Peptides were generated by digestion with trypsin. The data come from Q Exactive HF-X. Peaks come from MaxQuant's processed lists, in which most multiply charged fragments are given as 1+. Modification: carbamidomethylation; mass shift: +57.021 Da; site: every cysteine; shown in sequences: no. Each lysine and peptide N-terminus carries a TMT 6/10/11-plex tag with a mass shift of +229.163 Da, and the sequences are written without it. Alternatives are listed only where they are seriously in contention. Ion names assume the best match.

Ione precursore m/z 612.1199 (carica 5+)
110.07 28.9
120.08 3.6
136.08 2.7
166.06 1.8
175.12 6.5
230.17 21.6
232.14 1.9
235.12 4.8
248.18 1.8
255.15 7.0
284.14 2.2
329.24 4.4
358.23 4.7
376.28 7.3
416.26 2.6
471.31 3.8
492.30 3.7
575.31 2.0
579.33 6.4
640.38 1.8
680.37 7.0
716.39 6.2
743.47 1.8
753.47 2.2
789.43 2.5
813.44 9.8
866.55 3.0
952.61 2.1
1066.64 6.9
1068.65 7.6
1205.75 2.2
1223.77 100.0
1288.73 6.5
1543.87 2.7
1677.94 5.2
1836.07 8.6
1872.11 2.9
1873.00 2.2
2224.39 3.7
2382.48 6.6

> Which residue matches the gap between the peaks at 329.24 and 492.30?
The distance between the peaks is 163.06, which fits the residue mass of tyrosine (Y), 163.06.

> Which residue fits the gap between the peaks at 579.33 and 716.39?
Peak-to-peak difference 137.06; matches histidine (H), residue mass 137.06.

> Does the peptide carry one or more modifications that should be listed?
No, there is none to report.

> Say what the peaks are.
imm(H) at 110.07; cleaved tag at 230.17; y7+ at 813.44; b4+ at 680.37; b8+ at 1288.73; y1+ at 175.12; y5+ at 579.33; y6+ at 716.39; b1+ at 329.24; b2+ at 492.30; imm(F) at 120.08; imm(Y) at 136.08; y4+ at 416.26; b13+ at 1873.00; y2+ at 232.14

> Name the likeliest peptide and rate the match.
VYMGHGGKPWVSDFSHPHYLAGR 99%

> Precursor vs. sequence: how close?
Error -0.5 ppm vs. calculated m/z 612.1202.

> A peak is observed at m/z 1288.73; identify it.
m/z 1288.73 corresponds to b8+, i.e. the first 8 residues (VYMGHGGK), charge 1+.

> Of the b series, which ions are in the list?
b1, b2, b4, b8 and b13.

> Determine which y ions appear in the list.
y1, y2, y4, y5, y6 and y7.